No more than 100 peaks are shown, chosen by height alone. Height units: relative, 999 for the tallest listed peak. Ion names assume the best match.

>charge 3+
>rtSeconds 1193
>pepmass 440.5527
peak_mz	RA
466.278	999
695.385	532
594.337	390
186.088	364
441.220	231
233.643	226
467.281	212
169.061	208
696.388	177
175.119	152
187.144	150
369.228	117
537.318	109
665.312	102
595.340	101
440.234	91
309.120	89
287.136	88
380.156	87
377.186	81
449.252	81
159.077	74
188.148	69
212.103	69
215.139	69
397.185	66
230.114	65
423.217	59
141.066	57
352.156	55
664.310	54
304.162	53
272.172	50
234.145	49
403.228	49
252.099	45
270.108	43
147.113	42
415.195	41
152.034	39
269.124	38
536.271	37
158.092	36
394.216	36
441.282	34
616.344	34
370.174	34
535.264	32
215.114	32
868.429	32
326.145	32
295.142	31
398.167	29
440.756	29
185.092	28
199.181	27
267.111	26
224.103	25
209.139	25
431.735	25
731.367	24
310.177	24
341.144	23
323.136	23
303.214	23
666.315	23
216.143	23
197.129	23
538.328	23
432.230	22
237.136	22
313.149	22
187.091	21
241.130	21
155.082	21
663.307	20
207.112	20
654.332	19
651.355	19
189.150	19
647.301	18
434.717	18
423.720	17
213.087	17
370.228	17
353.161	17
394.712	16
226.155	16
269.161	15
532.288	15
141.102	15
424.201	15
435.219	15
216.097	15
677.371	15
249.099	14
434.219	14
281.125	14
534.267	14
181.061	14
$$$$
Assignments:
- y1, 175.119
- y2, 304.162
- y3, 403.228
- y6, 616.344
- y7, 731.367
- y8, 868.429
- y8²⁺, 434.717
- b2, 216.097
- b5²⁺, 295.142
- y1-NH3, 158.092
- y2-NH3, 287.136
- b4-H2O, 434.219
- y8²⁺ M+1, 435.219
Rank 1: SQHVHDGGVVER
ID confidence: 0.90
Competing matches: none
Chemical formula: C54H86N20O19
Precursor mass error: -1.2 ppm
Share of listed intensity explained: 8%
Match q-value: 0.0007
Precursor neutral mass: 1318.636 Da
Residues whose order the peaks leave open: S1-Q2, H3-V4, G7-V9

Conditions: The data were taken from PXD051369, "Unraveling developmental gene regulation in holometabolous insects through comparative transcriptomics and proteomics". This one is from Bombyx mori. Recorded for this sample: material: whole animal; time: pupa, day 3 post-pupation; stage: pupa. The protease used was trypsin. The measurements used Orbitrap Exploris 480 as the mass spectrometer and HCD for fragmentation.